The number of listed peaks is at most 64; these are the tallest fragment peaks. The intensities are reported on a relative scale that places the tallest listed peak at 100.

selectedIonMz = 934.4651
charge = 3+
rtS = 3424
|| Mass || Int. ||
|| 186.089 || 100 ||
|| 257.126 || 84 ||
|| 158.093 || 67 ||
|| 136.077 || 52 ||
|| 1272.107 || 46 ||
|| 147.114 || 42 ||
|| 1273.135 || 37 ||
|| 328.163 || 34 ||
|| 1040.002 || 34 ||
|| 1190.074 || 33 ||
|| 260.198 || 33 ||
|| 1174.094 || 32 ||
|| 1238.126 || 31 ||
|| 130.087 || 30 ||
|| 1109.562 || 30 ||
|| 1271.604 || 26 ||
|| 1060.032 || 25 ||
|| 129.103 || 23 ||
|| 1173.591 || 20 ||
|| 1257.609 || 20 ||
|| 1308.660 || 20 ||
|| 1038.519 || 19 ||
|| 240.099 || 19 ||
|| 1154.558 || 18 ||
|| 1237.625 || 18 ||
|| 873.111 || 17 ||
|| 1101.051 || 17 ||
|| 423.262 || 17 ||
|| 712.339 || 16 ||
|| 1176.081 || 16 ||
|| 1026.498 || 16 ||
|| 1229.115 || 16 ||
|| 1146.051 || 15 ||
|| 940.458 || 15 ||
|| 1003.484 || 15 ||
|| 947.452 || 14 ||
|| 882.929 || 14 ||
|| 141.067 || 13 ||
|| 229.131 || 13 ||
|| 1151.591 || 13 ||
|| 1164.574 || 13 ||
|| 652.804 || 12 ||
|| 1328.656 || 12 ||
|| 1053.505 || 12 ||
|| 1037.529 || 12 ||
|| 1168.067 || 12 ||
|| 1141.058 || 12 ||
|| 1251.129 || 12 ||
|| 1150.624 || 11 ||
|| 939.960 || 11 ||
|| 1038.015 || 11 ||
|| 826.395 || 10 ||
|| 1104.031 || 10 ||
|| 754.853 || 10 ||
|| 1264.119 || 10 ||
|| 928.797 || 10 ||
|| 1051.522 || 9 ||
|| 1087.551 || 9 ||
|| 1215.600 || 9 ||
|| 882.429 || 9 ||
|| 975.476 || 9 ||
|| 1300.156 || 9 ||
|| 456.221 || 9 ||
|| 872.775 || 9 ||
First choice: NAAAQQVLLENNFTVINAEQTAYLK with a calcium ion in place of two protons (+37.947 Da); the site is not settled
Certainty: 90%
Observed mass: 2800.373 Da
Annotated peaks: 147.114 y1 | 260.198 y2 | 423.262 y3 | 1037.529 y9 | 1150.624 y10 | 1003.484 y17++ | 1060.032 y18++ | 1109.562 y19++ | 1173.591 y20++ | 1237.625 y21++ | 1273.135 y22++ | 1308.660 y23++ | 872.775 y23+++ | 186.089 b2 | 257.126 b3 | 328.163 b4 | 456.221 b5 | 129.103 y1-H2O | 130.087 y1-NH3 | 1051.522 y18-NH3++ | 1101.051 y19-NH3++ | 1229.115 y21-NH3++ | 1300.156 y23-NH3++ | 240.099 b3-NH3 | 158.093 a2 | 229.131 a3 | 928.797 precursor-NH3+++ | 136.077 immonium Y | 873.111 y23+++ M+1 | 1174.094 y20++ M+1 | 1238.126 y21++ M+1

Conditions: Protein cleavage by trypsin. Measured on Orbitrap Exploris 480 (HCD).